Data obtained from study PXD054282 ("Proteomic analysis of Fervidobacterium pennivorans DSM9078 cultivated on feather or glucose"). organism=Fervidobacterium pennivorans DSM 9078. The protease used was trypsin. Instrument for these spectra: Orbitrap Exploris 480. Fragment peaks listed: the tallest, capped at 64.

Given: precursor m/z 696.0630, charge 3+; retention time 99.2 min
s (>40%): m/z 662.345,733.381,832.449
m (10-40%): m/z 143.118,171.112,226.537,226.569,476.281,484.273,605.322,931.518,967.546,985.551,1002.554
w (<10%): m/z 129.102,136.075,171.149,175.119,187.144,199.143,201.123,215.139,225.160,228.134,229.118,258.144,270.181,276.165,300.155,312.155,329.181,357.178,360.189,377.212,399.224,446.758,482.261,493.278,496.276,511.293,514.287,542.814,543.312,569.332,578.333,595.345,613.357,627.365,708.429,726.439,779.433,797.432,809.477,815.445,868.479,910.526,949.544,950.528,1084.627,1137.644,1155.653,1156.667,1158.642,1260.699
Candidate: VAVETLLTTGVAVVAGEVTTR (0.99)
Modified residues: none
Formula: C91H160N24O31
Theoretical neutral mass: 2085.1681 Da
Mass error: -0.5 ppm
Intensity explained: 78%
Bond coverage: 17 of 20
Protein: S-adenosylmethionine synthase (metK, H9UAG0)
Residues: 39-59
Residues the ladder does not order: V1-A2, T5-L6
Annotated peaks:
y1: 175.119
y2: 276.165
y3: 377.212
y4: 476.281
y5: 605.322
y6: 662.345
y7: 733.381
y8: 832.449
y9: 931.518
y10: 1002.554
y12: 1158.642
b2: 171.112
b3: 270.181
b4: 399.224
b6: 613.357
b7: 726.439
b10: 985.551
b11: 1084.627
b12: 1155.653
y3-NH3: 360.189
b5-H2O: 482.261
b6-H2O: 595.345
b7-H2O: 708.429
b8-H2O: 809.477
b9-H2O: 910.526
b10-H2O: 967.546
b12-H2O: 1137.644
a2: 143.118
int VV-CO: 171.149
int TL-CO: 187.144
int VV: 199.143
int VT: 201.123
int TL: 215.139
int GVA: 228.134
int VE: 229.118
int TGV: 258.144
int AVE: 300.155
int TGVA: 329.181
int VAGE: 357.178